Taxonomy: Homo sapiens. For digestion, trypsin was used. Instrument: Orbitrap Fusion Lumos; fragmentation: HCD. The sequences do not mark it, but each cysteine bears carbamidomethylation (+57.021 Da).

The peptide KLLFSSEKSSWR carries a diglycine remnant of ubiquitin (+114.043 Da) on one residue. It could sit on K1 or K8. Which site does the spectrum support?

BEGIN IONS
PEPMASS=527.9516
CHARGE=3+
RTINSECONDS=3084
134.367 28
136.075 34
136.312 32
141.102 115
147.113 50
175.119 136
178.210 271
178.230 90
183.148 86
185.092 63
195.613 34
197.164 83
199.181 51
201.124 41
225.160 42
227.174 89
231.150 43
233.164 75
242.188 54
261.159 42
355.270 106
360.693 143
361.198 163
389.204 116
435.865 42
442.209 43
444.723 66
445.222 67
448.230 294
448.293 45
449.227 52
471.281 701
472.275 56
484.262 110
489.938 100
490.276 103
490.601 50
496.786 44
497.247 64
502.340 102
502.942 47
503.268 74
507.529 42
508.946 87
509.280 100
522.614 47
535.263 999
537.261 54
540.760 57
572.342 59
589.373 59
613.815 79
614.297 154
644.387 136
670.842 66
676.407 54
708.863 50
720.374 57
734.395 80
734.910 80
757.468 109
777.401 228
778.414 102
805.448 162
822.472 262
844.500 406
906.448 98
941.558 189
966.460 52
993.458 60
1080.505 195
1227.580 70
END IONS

It sits on K8: KLLFSSEK[+114.0429]SSWR. Judged by y5 at 777.401, b7 at 805.448 and y8 at 1080.505, the fit is to K8 and not to K1.

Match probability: 99%
Fragment ions:
175.119: y1
199.181: internal LL-CO
225.160: b2-NH3
227.174: internal LL
233.164: internal LF-CO
242.188: b2
261.159: internal LF
355.270: b3
361.198: y2
389.204: y5 2+
444.723: y6-H2O 2+
445.222: y6-H2O 2+ M+1
448.230: y3
497.247: y7 2+
502.340: b4
535.263: y4
540.760: y8 2+
572.342: b5-NH3
589.373: b5
614.297: y9 2+
670.842: y10 2+
676.407: b6
777.401: y5
805.448: b7
906.448: y6
1080.505: y8
1227.580: y9